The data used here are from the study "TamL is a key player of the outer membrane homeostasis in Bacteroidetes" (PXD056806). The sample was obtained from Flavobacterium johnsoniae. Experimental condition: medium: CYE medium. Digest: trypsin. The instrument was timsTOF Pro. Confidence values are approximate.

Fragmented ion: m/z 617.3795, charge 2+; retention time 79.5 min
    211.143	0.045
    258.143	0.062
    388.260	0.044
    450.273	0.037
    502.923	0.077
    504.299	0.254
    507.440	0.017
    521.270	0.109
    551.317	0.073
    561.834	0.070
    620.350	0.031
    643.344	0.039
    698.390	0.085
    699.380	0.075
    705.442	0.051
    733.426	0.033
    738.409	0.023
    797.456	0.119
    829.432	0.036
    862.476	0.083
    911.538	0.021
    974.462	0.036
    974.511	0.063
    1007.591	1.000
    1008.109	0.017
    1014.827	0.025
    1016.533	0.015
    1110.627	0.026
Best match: ILPLVFYLQK
ID confidence: 90%
Modified residues: none
Elemental formula: C63H100N12O13
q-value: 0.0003
Organism: Flavobacterium johnsoniae
Measured neutral mass: 1232.744 Da
Residues the ladder does not order: P3-L4, L8-K10
Fragment annotation: y8 = 1007.591; y8²⁺ = 504.299; y6 = 797.456; y5 = 698.390; y4 = 551.317; y2-NH3 = 258.143; LP internal = 211.143; y3 = 388.260; PLVFYL internal = 733.426